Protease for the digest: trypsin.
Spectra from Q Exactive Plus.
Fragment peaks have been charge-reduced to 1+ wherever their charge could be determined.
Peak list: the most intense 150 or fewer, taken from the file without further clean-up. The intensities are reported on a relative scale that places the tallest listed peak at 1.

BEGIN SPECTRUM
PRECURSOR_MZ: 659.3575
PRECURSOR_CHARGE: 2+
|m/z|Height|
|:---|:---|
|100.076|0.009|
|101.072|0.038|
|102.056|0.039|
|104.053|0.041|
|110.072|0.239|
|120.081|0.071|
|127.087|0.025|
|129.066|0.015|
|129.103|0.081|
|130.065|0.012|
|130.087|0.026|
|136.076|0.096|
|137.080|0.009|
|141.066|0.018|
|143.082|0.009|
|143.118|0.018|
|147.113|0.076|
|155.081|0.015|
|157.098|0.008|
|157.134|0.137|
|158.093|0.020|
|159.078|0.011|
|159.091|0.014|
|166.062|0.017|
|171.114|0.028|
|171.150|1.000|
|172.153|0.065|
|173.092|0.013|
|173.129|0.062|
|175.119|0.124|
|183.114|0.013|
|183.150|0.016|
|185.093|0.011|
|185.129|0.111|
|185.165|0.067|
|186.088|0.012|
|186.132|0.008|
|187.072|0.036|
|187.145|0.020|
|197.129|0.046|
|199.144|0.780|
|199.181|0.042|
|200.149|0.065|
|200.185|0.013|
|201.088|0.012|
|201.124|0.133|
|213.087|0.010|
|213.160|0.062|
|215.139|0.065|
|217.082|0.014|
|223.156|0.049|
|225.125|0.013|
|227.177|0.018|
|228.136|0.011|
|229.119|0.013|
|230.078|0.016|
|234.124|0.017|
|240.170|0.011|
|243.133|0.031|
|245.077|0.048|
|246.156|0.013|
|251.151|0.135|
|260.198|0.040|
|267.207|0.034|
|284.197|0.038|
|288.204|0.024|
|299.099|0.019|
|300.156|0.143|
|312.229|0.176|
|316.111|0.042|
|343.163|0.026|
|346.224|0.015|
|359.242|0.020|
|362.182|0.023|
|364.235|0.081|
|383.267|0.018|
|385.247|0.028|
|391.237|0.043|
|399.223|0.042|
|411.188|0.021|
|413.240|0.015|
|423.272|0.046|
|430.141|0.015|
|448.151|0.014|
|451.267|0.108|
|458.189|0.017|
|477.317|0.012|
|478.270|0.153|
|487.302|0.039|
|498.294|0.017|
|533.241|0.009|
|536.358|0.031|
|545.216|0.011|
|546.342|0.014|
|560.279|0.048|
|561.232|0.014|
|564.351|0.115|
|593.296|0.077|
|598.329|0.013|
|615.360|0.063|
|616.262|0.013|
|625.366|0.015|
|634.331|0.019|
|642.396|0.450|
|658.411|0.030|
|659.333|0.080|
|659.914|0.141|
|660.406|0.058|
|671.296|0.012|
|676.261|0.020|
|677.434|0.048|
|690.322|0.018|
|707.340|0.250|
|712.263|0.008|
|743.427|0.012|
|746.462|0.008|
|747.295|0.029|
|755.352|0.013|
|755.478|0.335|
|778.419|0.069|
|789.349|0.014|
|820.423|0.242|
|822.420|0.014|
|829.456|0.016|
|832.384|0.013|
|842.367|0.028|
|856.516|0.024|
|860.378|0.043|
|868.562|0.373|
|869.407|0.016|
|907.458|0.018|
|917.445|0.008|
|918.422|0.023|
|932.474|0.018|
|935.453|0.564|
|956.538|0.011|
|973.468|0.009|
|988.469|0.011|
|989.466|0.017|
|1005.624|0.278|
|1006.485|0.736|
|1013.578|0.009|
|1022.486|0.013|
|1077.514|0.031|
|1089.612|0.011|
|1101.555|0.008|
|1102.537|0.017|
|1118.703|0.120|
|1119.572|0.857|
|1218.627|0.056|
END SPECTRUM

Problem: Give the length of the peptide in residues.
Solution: Length: 12 residues.

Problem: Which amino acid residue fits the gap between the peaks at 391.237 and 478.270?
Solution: The gap equals 87.033 and corresponds to serine (S), which has a residue mass of 87.032.

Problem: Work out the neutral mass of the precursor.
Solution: Neutral mass = 2 × (m/z − 1.00728) = 1316.700 Da.

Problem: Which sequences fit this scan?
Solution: VVLADINDSMLK - 0.99

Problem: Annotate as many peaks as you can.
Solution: a2 (171.150), y10 (1119.572), b2 (199.144), y9 (1006.485), y8 (935.453), y6 (707.340), y7 (820.423), b3 (312.229), y4 (478.270), internal-LAD (300.156), internal-LA-CO (157.134), internal-DI-CO (201.124), internal-LA (185.129), y1-H2O (129.103), y5 (593.296), y1 (147.113), internal-VL-CO (185.165), a2 M+1 (172.153), b2 M+1 (200.149), internal-VL (213.160), y11 (1218.627), y3 (391.237), internal-VLAD (399.223), imm M (104.053), y2 (260.198), internal-VLA (284.197), internal-AD (187.072), internal-DIN (343.163), y1-NH3 (130.087), y8-NH3 (918.422), y6-NH3 (690.322), b4 (383.267), y9-NH3 (989.466), y10-NH3 (1102.537), internal-DIND (458.189), b5 (498.294), internal-ND (230.078), internal-LADI (413.240), internal-NDSM (448.151), internal-DI (229.119), internal-IN (228.136), internal-AD-CO (159.078), y9-H2O (988.469), y8-H2O (917.445), internal-LA M+1 (186.132), y10-H2O (1101.555)

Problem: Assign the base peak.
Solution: m/z 171.150, ion a2, the first 2 residues (VV), charge 1+, minus CO.

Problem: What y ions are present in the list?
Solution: y1, y2, y3, y4, y5, y6, y7, y8, y9, y10 and y11.